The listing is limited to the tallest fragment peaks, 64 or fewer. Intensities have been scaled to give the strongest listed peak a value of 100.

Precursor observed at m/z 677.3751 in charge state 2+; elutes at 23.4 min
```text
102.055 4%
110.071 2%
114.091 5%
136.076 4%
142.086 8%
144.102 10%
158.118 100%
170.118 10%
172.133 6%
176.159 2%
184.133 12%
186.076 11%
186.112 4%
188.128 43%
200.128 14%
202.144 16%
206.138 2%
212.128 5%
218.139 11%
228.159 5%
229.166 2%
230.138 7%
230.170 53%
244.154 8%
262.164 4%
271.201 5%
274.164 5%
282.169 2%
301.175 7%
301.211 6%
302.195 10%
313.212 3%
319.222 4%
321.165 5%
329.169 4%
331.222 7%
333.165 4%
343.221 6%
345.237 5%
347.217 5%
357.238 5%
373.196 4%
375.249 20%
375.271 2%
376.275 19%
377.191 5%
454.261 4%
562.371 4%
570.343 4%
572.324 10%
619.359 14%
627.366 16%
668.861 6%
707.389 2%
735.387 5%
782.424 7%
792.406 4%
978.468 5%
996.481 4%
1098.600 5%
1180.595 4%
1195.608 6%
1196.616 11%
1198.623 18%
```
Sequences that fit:
1. (tmt)-NK(succ)YGGEK(tmt), 40%
Observed mass: 1352.736 Da
Interpreted peaks: 376.275 is y1; 619.359 is y4; 782.424 is y5; 572.324 is b2; 735.387 is b3; 792.406 is b4; 978.468 is b6; 301.175 is y4-18^2+; 707.389 is a3; 668.861 is prec-17^2+; 102.055 is imm(E); 136.076 is imm(Y); 230.170 is intact tag

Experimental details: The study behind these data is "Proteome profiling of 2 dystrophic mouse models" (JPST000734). The sample was obtained from Mus musculus. Sample details: strain: C57BL/6 background; material: tibialis anterior muscle; health: mixed: healthy and Duchenne muscular dystrophy models; multiplexed genotypes: wild type, mdx, mdx52 (3 mice each); fraction: IEF fraction 52. Digestion was done with trypsin. Instrument used: Q Exactive. Fragmentation used: HCD.